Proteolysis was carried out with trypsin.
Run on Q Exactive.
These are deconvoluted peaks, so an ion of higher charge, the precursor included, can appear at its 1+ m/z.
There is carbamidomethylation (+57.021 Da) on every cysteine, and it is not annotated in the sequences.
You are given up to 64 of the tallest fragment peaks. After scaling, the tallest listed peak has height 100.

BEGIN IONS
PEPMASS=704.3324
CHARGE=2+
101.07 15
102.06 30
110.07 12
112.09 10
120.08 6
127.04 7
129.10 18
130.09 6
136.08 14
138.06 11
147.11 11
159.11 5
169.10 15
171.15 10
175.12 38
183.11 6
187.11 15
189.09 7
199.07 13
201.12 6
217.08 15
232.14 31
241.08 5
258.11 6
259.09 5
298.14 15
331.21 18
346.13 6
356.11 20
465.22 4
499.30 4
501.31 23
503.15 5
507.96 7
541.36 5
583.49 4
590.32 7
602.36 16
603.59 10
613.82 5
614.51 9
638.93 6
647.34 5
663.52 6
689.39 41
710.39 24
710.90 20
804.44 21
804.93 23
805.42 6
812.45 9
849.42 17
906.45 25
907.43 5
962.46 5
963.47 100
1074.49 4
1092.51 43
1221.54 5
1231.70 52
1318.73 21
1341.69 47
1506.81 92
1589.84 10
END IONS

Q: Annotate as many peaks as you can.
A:
175.12	y1
232.14	y2
331.21	y3
501.31	y5
602.36	y6
689.39	y7
849.42	y8
906.45	y9
963.47	y10
1092.51	y11
187.11	b2
169.10	b2-H2O
298.14	b3-H2O
159.11	a2
346.13	SEE internal
102.06	imm. E
112.09	imm. R-NH3

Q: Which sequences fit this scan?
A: VSEEGGCSTGLVGR, probability 0.99

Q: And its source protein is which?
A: C2H2-type domain-containing protein (Tb08.28A12.130, Q57WL9), residues 364 to 377; the same sequence is also encoded elsewhere (other genes: 1).

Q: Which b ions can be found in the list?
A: b2.

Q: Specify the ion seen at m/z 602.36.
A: m/z: 602.36 | Ion: y6 | Description: the last 6 residues (TGLVGR), charge 1+